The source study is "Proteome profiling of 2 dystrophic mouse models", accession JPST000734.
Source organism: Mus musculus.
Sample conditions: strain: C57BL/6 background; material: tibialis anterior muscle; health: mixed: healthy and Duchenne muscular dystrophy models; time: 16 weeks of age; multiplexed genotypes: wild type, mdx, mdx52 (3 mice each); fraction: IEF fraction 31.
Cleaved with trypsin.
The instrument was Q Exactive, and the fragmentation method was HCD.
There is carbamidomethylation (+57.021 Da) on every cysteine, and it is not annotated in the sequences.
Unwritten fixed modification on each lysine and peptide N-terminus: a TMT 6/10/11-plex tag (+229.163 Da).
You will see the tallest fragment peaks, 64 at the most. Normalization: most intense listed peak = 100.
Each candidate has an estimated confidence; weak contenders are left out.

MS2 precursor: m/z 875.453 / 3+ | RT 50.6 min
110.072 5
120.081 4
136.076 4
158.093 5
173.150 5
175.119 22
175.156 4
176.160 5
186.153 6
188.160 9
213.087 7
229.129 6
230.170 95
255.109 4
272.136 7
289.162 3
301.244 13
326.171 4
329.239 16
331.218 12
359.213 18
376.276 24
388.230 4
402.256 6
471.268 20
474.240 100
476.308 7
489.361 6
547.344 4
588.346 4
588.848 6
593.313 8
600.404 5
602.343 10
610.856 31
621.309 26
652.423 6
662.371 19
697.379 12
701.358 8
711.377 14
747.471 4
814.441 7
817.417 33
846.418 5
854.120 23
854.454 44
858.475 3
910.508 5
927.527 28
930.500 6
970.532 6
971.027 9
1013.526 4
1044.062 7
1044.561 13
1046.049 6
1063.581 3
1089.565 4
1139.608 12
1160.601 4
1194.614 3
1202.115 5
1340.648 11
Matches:
- EDFPQKW[+31.9898]PDLLTEM[+15.9949]VNR	90%
Modifications: dioxidation on W7 and oxidation on M14
Calculated mass: 2623.3358 Da
Explained intensity: 64%
Backbone bonds with an ion: 11 of 16
Source protein: Exportin-2 (Cse1l, Q9ERK4)
Protein positions: 121-137
Species: Mus musculus
Observed mass: 2623.337 Da
Assigned peaks:
110.072 5 <unassigned>
120.081 4 <imm F>
136.076 4 <unassigned>
158.093 5 <y1-NH3>
173.150 5 <unassigned>
175.119 22 <y1>
175.156 4 <unassigned>
176.160 5 <unassigned>
186.153 6 <unassigned>
188.160 9 <unassigned>
213.087 7 <unassigned>
229.129 6 <unassigned>
230.170 95 <intact tag>
255.109 4 <unassigned>
272.136 7 <y2-NH3>
289.162 3 <y2>
301.244 13 <unassigned>
326.171 4 <internal PDL>
329.239 16 <unassigned>
331.218 12 <a1>
359.213 18 <b1>
376.276 24 <unassigned>
388.230 4 <y3>
402.256 6 <unassigned>
471.268 20 <y4-CH4SO>
474.240 100 <b2>
476.308 7 <unassigned>
489.361 6 <unassigned>
547.344 4 <unassigned>
588.346 4 <unassigned>
588.848 6 <unassigned>
593.313 8 <a3>
600.404 5 <unassigned>
602.343 10 <b6++>
610.856 31 <unassigned>
621.309 26 <b3>
652.423 6 <unassigned>
662.371 19 <unassigned>
697.379 12 <unassigned>
701.358 8 <y6-CH4SO>
711.377 14 <b7++>
747.471 4 <unassigned>
814.441 7 <y7-CH4SO>
817.417 33 <b9++>
846.418 5 <b5>
854.120 23 <p-CH4SO+++>
854.454 44 <p-CH4SO+++ iso1>
858.475 3 <unassigned>
910.508 5 <unassigned>
927.527 28 <y8-CH4SO>
930.500 6 <b11++>
970.532 6 <unassigned>
971.027 9 <unassigned>
1013.526 4 <internal PQKW[+31.9898]PD>
1044.062 7 <unassigned>
1044.561 13 <unassigned>
1046.049 6 <unassigned>
1063.581 3 <unassigned>
1089.565 4 <unassigned>
1139.608 12 <y10-CH4SO>
1160.601 4 <unassigned>
1194.614 3 <unassigned>
1202.115 5 <unassigned>
1340.648 11 <unassigned>